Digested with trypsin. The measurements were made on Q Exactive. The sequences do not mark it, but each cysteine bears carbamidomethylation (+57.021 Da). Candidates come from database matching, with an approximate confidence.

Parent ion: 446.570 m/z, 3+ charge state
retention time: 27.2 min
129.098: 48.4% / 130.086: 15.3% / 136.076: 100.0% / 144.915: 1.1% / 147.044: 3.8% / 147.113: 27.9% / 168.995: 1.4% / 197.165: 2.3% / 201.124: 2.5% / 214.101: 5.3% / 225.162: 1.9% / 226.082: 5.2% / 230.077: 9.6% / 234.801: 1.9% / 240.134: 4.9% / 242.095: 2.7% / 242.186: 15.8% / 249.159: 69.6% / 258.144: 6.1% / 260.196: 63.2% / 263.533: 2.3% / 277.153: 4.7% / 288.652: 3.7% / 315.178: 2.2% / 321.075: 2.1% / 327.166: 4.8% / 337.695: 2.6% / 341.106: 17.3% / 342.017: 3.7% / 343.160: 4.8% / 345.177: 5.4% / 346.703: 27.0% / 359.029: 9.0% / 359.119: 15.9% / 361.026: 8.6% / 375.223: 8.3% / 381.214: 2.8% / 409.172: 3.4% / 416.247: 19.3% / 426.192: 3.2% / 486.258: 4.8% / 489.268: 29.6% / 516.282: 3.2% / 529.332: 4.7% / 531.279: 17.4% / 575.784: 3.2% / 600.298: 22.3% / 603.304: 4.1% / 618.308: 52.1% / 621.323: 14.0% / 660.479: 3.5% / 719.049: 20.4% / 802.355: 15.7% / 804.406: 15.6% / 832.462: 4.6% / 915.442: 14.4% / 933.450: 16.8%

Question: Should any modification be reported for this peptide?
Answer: No modifications to list.

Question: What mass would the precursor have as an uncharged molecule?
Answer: It comes to 1336.688 Da, via (m/z − 1.00728) × 3.

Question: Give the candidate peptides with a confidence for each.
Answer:
1. YIKESVENDIK, probability 99%

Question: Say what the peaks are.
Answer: 147.113 (y1) | 260.196 (y2) | 375.223 (y3) | 489.268 (y4) | 618.308 (y5) | 804.406 (y7) | 933.450 (y8) | 531.279 (y9^2+) | 277.153 (b2) | 621.323 (b5) | 130.086 (y1-NH3) | 242.186 (y2-H2O) | 600.298 (y5-H2O) | 915.442 (y8-H2O) | 516.282 (b4-H2O) | 249.159 (a2) | 230.077 (internal-ND) | 240.134 (internal-KE-H2O) | 258.144 (internal-KE) | 327.166 (internal-KES-H2O) | 341.106 (internal-END-H2O) | 343.160 (internal-VEN) | 345.177 (internal-KES) | 359.119 (internal-END) | 136.076 (imm. Y)

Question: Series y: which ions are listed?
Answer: y1, y2, y3, y4, y5, y7, y8 and y9.

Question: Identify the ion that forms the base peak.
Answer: The peak at m/z 136.076 comes from imm. Y, that is, the immonium ion of tyrosine.

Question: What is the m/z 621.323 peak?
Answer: The peak at m/z 621.323 comes from b5, that is, the first 5 residues (YIKES), charge 1+.